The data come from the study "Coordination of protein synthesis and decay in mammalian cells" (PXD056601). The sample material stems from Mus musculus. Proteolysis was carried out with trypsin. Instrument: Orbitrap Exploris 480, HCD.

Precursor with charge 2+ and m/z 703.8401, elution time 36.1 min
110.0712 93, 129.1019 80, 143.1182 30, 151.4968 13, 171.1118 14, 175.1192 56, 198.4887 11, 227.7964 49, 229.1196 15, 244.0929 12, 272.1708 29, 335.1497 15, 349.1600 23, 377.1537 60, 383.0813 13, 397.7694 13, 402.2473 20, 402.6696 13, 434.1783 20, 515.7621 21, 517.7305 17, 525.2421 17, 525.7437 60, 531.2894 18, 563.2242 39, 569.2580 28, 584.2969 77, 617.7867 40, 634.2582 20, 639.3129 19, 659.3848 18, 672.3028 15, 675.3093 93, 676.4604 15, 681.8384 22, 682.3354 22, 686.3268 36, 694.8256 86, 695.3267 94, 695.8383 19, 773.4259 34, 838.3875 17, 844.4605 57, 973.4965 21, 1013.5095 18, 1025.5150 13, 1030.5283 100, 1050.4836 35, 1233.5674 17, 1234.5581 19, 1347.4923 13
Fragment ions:
175.1192,y1 +R
402.2473,y3 +NI
531.2894,y4 +E
659.3848,y5 +K
773.4259,y6 +N
844.4605,y7 +A
973.4965,y8 +E
1030.5283,y9 +G
515.7621,y9^2
584.2969,y10^2 +H
377.1537,b3 +(pyro)-QQH
434.1783,b4 +G
563.2242,b5 +E
634.2582,b6 +A
1013.5095,y9-NH3
349.1600,a3
695.3267,p-NH3^2
244.0929,int(EN)
110.0712,H immonium
ID: (pyro)-QQHGEANKENIR (confidence 99%)
Precursor mass error: -3.0 ppm
Intensity explained: 47%
Bonds covered: 9 of 11
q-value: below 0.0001
Precursor neutral mass: 1405.666 Da
Order not shown by the fragments: Q1-Q2, N10-I11